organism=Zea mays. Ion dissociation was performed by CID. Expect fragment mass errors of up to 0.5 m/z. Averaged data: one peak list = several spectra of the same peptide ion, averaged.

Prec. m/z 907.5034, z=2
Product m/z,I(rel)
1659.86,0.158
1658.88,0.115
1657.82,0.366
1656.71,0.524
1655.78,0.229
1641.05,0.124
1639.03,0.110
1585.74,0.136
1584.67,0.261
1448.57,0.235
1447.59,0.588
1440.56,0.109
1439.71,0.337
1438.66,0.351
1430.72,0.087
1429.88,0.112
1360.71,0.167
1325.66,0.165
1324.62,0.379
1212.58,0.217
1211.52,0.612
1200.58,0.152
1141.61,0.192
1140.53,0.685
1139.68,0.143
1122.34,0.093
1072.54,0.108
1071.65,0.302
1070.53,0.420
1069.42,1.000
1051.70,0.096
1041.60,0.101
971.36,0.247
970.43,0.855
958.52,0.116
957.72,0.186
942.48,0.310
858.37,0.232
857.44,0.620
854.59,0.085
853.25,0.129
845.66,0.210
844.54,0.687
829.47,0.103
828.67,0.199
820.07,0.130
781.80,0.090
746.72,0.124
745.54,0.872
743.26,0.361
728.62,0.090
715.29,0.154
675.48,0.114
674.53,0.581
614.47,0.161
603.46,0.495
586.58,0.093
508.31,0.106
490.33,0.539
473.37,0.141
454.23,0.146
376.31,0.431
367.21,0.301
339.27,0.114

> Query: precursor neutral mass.
1812.992 Da, which is the difference m/z − 1.00728 multiplied by 2.

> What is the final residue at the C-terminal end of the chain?
Lysine, i.e. K.

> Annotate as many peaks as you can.
- y1 +K(+229.16), 376.31
- y2 +N, 490.33
- y3 +L, 603.46
- y4 +A, 674.53
- y5 +A, 745.54
- y6 +V, 844.54
- y7 +I, 957.72
- y8 +N, 1071.65
- y9 +E, 1200.58
- y10 +C(+57.02), 1360.71
- y11 +S, 1447.59
- b1 +(+229.16)-H, 367.21
- b2 +S, 454.23
- b3 +C(+57.02), 614.47
- b4 +E, 743.26
- b5 +N, 857.44
- b6 +I, 970.43
- b7 +V, 1069.42
- b8 +A, 1140.53
- b9 +A, 1211.52
- b10 +L, 1324.62
- b11 +N, 1438.66
- y2-NH3, 473.37
- a1, 339.27
- a4, 715.29
- y4 iso1, 675.48
- y5 iso1, 746.72
- y6 iso1, 845.66
- b5 iso1, 858.37
- y7 iso1, 958.52
- b6 iso1, 971.36
- b7 iso1, 1070.53
- y8 iso1, 1072.54
- b8 iso1, 1141.61
- b9 iso1, 1212.58
- b10 iso1, 1325.66
- b11 iso1, 1439.71
- y11 iso1, 1448.57

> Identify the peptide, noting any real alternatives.
(+229.16)-HSC(+57.02)ENIVAALNK(+229.16)
Confidence in the match: 0.99

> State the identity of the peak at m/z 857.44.
Identity of m/z 857.44: b5 - the first 5 residues (HSCEN), charge 1+.

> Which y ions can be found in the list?
y1, y2, y3, y4, y5, y6, y7, y8, y9, y10 and y11.

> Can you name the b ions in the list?
b1, b2, b3, b4, b5, b6, b7, b8, b9, b10 and b11.